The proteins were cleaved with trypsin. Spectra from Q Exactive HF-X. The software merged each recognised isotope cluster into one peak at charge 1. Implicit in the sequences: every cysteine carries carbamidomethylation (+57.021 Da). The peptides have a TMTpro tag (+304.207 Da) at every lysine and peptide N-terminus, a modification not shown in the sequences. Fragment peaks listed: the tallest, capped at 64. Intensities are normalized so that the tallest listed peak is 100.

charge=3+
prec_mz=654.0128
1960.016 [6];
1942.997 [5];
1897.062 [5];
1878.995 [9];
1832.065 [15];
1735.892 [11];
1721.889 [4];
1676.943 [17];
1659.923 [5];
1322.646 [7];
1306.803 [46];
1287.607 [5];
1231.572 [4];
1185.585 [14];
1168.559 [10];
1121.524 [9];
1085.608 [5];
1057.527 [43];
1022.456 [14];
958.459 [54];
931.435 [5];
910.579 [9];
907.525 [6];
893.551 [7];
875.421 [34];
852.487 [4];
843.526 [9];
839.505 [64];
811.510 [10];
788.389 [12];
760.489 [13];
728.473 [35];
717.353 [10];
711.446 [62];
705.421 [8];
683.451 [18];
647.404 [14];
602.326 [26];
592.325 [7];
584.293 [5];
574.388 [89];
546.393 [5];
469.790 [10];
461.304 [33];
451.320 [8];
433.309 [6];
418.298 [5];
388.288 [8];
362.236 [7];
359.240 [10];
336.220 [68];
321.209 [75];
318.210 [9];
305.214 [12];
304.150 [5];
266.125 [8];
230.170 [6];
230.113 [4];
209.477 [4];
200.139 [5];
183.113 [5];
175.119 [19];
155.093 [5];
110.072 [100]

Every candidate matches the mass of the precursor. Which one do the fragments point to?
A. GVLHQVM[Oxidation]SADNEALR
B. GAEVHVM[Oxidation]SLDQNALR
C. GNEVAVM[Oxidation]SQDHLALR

The answer is GVLHQVM[Oxidation]SADNEALR, option A.

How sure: very strong
Peak labels: H immonium at 110.072, y1 at 175.119, internal HQ at 266.125, cleaved tag at 305.214, y3 at 359.240, b1 at 362.236, a2 at 433.309, b2 at 461.304, b6²⁺ at 469.790, a3 at 546.393, b3 at 574.388, y5 at 602.326, a4 at 683.451, b4 at 711.446, y6 at 717.353, y7 at 788.389, a5 at 811.510, b5 at 839.505, y8 at 875.421, y9-CH4SO at 958.459, y9 at 1022.456, y10-CH4SO at 1057.527, b7 at 1085.608, y10 at 1121.524, y11-CH4SO at 1185.585, y11-H2O at 1231.572, y12-CH4SO at 1322.646, parent at 1960.016